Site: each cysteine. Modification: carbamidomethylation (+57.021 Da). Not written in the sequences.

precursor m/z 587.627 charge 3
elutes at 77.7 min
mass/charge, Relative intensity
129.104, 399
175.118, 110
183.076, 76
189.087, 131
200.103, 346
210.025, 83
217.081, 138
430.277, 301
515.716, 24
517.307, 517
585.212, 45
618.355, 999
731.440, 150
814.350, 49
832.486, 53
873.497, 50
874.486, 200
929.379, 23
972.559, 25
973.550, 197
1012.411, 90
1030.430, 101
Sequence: SEKPDQEDTLTSGVVR - very high
Chemical formula: C72H121N21O30
Theoretical neutral mass: 1759.8588 Da
Matched intensity: 67%
Bonds covered: 8 of 15
Organism: Pseudomonas putida
Residues whose order the peaks leave open: S1-E2, K3-E7, G13-V15
Ion assignments: 175.118 (y1) | 189.087 (a2) | 217.081 (b2) | 430.277 (y4) | 515.716 (b9²⁺) | 517.307 (y5) | 585.212 (int. PDQED) | 618.355 (y6) | 731.440 (y7) | 814.350 (b7) | 832.486 (y8) | 929.379 (b8) | 1012.411 (b9-H2O) | 1030.430 (b9)

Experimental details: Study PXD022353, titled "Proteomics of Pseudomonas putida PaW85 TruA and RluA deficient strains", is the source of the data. The sample derives from Pseudomonas putida KT2440. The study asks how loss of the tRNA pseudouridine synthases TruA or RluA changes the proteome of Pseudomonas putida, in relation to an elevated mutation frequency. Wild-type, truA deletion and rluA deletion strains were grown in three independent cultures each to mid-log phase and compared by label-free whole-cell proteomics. Sample conditions: strain: PaW85 (KT2440 isogenic); material: whole cells; genotype: rluA deletion; medium: M9 glucose + casamino acids; time: mid-log phase. The peptides come from proteins digested with trypsin. Data were collected on LTQ Orbitrap XL.